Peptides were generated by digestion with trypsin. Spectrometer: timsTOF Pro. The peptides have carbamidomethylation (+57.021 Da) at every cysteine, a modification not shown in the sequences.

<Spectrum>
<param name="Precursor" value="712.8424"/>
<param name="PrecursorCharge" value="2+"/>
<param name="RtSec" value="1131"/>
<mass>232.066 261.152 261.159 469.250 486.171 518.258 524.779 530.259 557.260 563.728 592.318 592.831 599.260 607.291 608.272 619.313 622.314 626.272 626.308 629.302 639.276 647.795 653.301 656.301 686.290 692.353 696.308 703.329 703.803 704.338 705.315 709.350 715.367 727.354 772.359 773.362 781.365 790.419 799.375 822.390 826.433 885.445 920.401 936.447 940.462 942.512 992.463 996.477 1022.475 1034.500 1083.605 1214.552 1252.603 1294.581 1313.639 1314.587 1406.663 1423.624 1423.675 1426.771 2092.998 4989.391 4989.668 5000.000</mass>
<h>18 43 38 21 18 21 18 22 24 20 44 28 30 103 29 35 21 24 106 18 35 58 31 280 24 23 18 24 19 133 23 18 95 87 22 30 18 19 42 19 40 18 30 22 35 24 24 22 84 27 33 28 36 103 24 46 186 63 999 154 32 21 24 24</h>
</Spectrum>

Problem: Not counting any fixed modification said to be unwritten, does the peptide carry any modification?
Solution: Negative.

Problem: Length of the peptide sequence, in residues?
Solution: The peptide is 12 residues long.

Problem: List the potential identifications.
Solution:
1. IPNCNVTPHMNK - 99%

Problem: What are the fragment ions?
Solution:
y2	261.152
y5	626.308
y6	727.354
y7	826.433
y8	940.462
y10	1214.552
y11++	656.301
b5	599.260
b7	799.375
y6-H2O	709.350
y11-NH3	1294.581
y11-NH3++	647.795
b7-H2O	781.365
precursor-NH3++	704.338
internal-PNCNVT	686.290

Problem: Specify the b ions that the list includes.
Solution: b5 and b7.

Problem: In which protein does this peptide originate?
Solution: NEDD8-activating enzyme E1 catalytic subunit (BJG266_LOCUS10665, A0A813ZUH3, Adineta steineri), residues 111 to 122; it is shared, with other genes numbering 4.

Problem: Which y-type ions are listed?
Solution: y2, y5, y6, y7, y8, y10 and y11.

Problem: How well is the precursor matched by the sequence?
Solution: Error in ppm: +0.1 (calculated m/z 712.8423).